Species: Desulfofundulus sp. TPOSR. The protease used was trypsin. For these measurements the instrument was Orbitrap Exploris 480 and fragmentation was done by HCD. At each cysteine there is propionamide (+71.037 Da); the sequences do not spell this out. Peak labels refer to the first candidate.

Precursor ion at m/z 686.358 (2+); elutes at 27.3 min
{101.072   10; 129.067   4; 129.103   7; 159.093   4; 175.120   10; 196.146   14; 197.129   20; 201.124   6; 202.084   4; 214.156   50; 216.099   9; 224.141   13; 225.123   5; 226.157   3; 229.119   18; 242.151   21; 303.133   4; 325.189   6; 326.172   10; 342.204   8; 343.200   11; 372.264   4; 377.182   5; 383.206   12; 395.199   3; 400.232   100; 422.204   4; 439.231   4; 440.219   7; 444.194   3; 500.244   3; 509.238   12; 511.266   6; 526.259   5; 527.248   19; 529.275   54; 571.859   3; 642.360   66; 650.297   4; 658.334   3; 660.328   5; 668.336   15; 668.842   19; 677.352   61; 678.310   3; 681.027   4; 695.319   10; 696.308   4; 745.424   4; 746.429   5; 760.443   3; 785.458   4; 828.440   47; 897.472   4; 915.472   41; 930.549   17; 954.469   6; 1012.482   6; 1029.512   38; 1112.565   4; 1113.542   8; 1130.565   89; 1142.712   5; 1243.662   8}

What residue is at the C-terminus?
R = arginine.

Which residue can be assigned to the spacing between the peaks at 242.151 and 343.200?
Here the gap is 101.049, a match for threonine (T) with its residue mass of 101.048.

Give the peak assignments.
* 101.072 = a1+
* 129.067 = internal GA
* 159.093 = immonium W
* 175.120 = y1+
* 202.084 = internal NS
* 214.156 = a2+
* 216.099 = internal TN
* 224.141 = b2-H2O+
* 225.123 = b2-NH3+
* 242.151 = b2+
* 303.133 = internal TNS
* 325.189 = b3-H2O+
* 326.172 = b3-NH3+
* 343.200 = b3+
* 383.206 = y4-NH3+
* 400.232 = y4+
* 439.231 = b4-H2O+
* 440.219 = b4-NH3+
* 511.266 = y5-H2O+
* 526.259 = b5-H2O+
* 527.248 = b5-NH3+
* 529.275 = y5+
* 642.360 = y6+
* 677.352 = precursor-H2O++
* 828.440 = y7+
* 915.472 = y8+
* 954.469 = b8-H2O+
* 1012.482 = y9-NH3+
* 1029.512 = y9+
* 1113.542 = y10-NH3+
* 1130.565 = y10+

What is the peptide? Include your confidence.
QLTNSWIEPGAR - secure, 99%

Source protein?
Histidinol dehydrogenase (hisD, A0A1M6IUS5, Desulfofundulus thermosubterraneus), residues 98 to 109.

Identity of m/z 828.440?
The ion y7+ accounts for m/z 828.440: the last 7 residues (WIEPGAR), charge 1+.

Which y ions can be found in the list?
y1, y4, y5, y6, y7, y8, y9 and y10.